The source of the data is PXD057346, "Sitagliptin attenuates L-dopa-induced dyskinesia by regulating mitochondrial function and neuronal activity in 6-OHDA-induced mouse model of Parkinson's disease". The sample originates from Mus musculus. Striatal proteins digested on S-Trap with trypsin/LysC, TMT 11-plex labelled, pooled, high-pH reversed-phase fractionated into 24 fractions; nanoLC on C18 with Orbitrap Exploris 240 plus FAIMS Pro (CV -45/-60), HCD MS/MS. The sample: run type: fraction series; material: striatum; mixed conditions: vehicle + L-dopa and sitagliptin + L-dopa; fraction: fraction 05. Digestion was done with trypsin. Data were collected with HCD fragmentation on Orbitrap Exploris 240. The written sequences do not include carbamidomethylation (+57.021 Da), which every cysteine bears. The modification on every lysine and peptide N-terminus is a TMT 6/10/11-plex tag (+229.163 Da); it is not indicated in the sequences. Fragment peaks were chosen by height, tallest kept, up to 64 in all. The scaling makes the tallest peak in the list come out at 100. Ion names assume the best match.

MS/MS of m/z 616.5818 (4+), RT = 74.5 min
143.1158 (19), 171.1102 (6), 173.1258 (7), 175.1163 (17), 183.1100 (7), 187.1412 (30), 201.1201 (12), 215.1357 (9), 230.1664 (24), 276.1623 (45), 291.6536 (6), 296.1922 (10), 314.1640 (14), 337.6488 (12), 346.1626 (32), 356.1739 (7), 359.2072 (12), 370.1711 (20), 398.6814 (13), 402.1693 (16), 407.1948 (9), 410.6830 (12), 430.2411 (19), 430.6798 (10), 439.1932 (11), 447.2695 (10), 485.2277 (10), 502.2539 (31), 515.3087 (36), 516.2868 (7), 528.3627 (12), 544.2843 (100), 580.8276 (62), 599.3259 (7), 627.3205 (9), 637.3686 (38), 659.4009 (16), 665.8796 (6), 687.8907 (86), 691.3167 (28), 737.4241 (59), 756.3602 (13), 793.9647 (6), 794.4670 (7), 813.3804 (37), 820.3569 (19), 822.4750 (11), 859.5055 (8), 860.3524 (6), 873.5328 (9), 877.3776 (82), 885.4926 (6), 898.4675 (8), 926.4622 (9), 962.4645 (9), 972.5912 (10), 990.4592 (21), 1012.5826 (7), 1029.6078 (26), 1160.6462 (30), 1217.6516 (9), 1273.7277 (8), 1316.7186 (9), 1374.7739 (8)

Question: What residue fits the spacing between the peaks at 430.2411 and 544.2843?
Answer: It works out to 114.0432, which fits asparagine (N) (residue mass 114.0429).

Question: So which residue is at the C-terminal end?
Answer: It is arginine (R).

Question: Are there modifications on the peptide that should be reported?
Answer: The answer is yes: oxidation on M4.

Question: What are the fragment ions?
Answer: y1 +R at 175.1163; y2 +T at 276.1623; y4 +PE at 502.2539; y5 +K at 859.5055; y6 +L at 972.5912; y7 +G at 1029.6078; y7++ at 515.3087; y8 +M at 1160.6462; y8++ at 580.8276; y9 +I at 1273.7277; y9++ at 637.3686; y10 +T at 1374.7739; y10++ at 687.8907; y11++ +V at 737.4241; y12++ +I at 793.9647; y13++ +G at 822.4750; b1 +E at 359.2072; b2 +A at 430.2411; b3 +N at 544.2843; b4 +M(ox) at 691.3167; b5 +E at 820.3569; b6 +G at 877.3776; b7 +I at 990.4592; y4-NH3 at 485.2277; y7-NH3 at 1012.5826; b4-CH4SO at 627.3205; b5-CH4SO at 756.3602; b6-CH4SO at 813.3804; b6-NH3 at 860.3524; b7-CH4SO at 926.4622; a3 at 516.2868; a7 at 962.4645; int. GI-CO at 143.1158; int. GI at 171.1102; int. VT-CO at 173.1258; int. VT-H2O at 183.1100; int. TI-CO at 187.1412; int. VT at 201.1201; int. TI at 215.1357; int. GLK at 528.3627; int. MGLK at 659.4009; cleaved tag at 230.1664; y12++ isotope at 794.4670

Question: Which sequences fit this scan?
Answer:
1. EANM(ox)EGIVTIMGLKPETR: very high, 99%

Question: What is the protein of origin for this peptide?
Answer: Neural cell adhesion molecule 1 (Ncam1, P13595), residues 555 to 572.